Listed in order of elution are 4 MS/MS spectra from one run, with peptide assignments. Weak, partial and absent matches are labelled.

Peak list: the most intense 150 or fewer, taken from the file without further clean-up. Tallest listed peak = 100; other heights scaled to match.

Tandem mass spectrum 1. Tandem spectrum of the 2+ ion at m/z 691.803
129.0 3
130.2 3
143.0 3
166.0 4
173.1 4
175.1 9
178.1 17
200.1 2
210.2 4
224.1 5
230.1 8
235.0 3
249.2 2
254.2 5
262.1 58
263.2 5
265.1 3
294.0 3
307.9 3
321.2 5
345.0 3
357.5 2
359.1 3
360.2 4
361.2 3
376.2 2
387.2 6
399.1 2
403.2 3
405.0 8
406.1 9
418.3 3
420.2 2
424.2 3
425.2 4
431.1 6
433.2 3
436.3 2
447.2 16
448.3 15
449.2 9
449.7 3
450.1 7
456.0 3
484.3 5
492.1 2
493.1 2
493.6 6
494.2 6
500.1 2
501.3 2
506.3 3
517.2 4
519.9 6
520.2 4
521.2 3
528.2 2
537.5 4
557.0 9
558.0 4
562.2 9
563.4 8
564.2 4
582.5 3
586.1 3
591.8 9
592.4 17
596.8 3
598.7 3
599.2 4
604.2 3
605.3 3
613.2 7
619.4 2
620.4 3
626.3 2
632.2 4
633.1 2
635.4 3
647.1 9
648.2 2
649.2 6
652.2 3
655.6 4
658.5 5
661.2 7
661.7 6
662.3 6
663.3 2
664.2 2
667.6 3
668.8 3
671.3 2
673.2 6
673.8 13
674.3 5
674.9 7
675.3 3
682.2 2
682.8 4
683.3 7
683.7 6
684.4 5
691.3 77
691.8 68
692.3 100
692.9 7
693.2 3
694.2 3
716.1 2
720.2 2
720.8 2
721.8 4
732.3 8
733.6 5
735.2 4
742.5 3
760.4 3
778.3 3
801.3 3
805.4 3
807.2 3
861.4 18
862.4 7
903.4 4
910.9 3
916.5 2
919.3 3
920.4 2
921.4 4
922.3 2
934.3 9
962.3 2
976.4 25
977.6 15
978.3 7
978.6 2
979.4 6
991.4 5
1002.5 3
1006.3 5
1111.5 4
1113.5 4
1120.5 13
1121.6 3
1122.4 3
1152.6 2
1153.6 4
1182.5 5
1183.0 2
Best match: ERM(ox)TQAEEESR picked at isotope +1
How sure: fairly high, 95%
Competing matches: nothing close
Formula: C52H88N18O24S
Theoretical neutral mass: 1380.5940 Da
Peaks accounted for:
175.1: y1
262.1: y2
520.2: y4
649.2: y5
433.2: b3
991.4: b8
1120.5: b9
517.2: b4-NH3
405.0: a3
506.3: a4
1121.6: b9+i

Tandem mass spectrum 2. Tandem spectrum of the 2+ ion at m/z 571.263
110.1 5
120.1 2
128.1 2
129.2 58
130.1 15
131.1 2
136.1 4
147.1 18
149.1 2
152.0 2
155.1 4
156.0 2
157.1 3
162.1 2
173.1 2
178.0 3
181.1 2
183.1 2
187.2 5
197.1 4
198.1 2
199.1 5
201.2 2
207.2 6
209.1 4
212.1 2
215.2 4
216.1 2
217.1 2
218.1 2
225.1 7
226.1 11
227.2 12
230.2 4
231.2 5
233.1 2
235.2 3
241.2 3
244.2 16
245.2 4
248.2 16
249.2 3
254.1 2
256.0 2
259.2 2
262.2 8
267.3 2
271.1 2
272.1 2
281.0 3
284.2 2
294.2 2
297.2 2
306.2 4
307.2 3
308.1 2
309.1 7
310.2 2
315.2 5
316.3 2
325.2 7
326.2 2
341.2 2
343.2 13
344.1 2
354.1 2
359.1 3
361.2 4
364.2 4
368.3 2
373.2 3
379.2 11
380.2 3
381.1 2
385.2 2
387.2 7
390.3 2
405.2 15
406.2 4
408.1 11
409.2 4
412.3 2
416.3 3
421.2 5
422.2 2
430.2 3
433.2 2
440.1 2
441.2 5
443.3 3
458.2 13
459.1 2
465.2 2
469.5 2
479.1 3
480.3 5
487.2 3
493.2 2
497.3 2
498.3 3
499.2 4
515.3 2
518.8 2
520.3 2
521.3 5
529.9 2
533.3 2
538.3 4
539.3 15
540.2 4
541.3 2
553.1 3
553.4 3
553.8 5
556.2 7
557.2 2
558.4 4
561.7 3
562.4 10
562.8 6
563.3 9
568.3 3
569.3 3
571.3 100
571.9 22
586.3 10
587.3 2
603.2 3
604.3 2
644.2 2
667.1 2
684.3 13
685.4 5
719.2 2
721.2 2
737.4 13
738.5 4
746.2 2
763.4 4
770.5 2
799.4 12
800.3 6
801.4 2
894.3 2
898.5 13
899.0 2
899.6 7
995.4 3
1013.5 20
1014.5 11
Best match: KDVDGAFM(ox)N(deam)K
How sure: high, 99%
Competing matches: nothing close
Formula: C48H76N12O18S
Theoretical neutral mass: 1140.5121 Da
Peaks accounted for:
147.1: y1
262.2: y2
556.2: y4
684.3: y6
799.4: y7
898.5: y8
1013.5: y9
244.2: b2
343.2: b3
458.2: b4
515.3: b5
586.3: b6
129.2: y1-H2O
539.3: y4-NH3
226.1: b2-H2O
227.2: b2-NH3
325.2: b3-H2O
441.2: b4-NH3
497.3: b5-H2O
568.3: b6-H2O
315.2: a3
430.2: a4
562.4: p-H2O^2
120.1: Imm-F
459.1: b4+i
540.2: y4-NH3+i
557.2: y4+i
587.3: b6+i
685.4: y6+i
800.3: y7+i
1014.5: y9+i

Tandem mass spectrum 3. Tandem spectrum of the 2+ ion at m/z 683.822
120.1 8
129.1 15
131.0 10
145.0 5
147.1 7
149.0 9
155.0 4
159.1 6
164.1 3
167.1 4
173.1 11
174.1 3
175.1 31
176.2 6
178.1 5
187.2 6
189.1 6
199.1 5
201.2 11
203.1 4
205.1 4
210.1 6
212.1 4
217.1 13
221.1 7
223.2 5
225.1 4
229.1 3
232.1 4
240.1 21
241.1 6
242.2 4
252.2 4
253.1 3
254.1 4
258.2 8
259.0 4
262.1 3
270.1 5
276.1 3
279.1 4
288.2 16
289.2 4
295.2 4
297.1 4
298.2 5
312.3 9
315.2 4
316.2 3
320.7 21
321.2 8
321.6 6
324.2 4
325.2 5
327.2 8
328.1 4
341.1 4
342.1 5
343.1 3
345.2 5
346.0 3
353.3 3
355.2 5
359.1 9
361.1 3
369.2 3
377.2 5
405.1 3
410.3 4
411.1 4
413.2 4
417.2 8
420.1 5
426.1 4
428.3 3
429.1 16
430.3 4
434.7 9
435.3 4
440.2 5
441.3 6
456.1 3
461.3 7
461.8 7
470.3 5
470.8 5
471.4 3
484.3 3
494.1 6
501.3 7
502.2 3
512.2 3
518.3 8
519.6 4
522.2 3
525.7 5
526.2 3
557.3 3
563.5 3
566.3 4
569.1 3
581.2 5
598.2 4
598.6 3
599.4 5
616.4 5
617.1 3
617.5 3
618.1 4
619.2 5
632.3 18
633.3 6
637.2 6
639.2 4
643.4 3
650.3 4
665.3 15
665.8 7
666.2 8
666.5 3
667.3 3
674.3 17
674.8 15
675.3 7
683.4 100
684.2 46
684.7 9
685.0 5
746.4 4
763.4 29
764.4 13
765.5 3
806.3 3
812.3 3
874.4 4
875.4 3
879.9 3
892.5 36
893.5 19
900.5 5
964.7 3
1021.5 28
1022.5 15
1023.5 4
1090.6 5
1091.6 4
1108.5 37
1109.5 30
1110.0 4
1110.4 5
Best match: GSLSEEMNTELR picked at isotope +1
How sure: high, 99%
Competing matches: nothing close
Formula: C54H92N16O23S
Theoretical neutral mass: 1364.6242 Da
Peaks accounted for:
175.1: y1
288.2: y2
518.3: y4
632.3: y5
763.4: y6
892.5: y7
1021.5: y8
1108.5: y9
258.2: b3
345.2: b4
501.3: y4-NH3
240.1: b3-H2O
327.2: b4-H2O
674.3: p-H2O^2
502.2: y4-NH3+i
633.3: y5+i
764.4: y6+i
893.5: y7+i
1022.5: y8+i
1109.5: y9+i

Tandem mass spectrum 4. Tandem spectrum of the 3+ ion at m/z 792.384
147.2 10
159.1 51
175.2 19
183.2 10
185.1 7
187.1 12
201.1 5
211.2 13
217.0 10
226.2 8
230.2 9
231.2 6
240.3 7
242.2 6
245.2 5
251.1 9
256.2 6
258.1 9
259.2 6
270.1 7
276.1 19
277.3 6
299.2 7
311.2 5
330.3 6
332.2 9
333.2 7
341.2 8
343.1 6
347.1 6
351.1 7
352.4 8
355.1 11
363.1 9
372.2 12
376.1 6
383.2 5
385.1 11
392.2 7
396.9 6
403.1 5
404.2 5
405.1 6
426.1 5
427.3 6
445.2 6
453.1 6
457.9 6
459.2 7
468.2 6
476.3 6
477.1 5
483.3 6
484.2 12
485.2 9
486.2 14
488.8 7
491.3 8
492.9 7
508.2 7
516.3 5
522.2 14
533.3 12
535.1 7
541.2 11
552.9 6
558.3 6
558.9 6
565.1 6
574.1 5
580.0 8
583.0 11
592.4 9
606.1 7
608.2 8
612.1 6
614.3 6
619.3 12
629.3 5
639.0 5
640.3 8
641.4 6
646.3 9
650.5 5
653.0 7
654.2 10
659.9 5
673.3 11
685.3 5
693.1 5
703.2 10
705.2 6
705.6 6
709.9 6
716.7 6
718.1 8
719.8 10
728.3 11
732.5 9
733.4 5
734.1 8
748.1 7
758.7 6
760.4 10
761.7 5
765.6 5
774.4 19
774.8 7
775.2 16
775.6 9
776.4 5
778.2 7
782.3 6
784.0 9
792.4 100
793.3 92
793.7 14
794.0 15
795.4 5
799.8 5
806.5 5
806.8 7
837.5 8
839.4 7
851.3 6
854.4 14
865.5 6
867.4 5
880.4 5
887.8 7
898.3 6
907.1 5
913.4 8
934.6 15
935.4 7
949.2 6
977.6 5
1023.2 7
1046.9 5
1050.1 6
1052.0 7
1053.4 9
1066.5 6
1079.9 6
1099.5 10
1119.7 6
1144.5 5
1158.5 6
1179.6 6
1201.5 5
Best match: DAAGLESQLQDTQELLQEETR picked at isotope +1
How sure: low, 60%
Competing matches: nothing close
Peaks accounted for:
175.2: y1
276.1: y2
405.1: y3
187.1: b2
159.1: a2

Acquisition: The sample is from Mus musculus. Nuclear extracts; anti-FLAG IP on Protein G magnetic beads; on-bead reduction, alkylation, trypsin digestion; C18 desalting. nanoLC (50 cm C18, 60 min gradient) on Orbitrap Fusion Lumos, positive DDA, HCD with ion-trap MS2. Conditions of this sample: strain: JM8 embryonic stem cells; material: nuclear extract; treatment: anti-FLAG immunoprecipitation; extract: anti-FLAG pull-down, on-bead tryptic digest. Digestion enzyme: trypsin. The data were collected using HCD fragmentation. The fragment scans are low resolution (about ±0.5 m/z).